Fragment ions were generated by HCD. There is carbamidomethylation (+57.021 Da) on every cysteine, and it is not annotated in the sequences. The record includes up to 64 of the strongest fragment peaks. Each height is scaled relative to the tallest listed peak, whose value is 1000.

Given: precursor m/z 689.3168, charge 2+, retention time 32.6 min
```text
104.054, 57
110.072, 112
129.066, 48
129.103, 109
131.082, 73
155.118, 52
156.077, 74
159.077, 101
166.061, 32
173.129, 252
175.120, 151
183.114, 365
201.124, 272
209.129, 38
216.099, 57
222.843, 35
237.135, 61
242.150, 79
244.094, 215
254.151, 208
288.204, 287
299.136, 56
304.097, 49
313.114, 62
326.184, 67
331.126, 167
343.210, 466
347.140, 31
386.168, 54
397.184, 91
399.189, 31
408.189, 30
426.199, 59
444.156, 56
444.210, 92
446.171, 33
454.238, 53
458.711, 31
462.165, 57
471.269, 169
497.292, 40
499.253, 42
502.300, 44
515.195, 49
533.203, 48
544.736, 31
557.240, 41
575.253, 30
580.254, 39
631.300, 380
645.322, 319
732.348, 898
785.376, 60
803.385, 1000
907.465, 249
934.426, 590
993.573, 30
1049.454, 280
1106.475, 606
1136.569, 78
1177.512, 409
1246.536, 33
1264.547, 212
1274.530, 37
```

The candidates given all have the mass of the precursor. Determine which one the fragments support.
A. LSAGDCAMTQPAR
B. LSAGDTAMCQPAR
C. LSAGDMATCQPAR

C
Matched b and y fragment ions: 10 for A, 11 for B and 14 for C.

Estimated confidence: 99%
Marked peaks: imm M 104.05 | AG internal 129.07 | SA-CO internal 131.08 | SA internal 159.08 | a(2) 173.13 | y(1) 175.12 | b(2)-H2O 183.11 | b(2) 201.12 | SAG internal 216.10 | AGD internal 244.09 | b(3)-H2O 254.15 | GDM internal 304.10 | y(3)-NH3 326.18 | SAGD internal 331.13 | y(3) 343.21 | b(5)-H2O 426.20 | b(5) 444.21 | y(4)-NH3 454.24 | y(8)-H2O(2+) 458.71 | y(4) 471.27 | y(10)-H2O(2+) 544.74 | b(6)-H2O 557.24 | b(6) 575.25 | y(11)-H2O(2+) 580.25 | y(5) 631.30 | y(6) 732.35 | y(7)-H2O 785.38 | y(7) 803.39 | y(8) 934.43 | y(9) 1049.45 | y(10) 1106.48 | y(11) 1177.51 | y(12)-H2O 1246.54 | y(12) 1264.55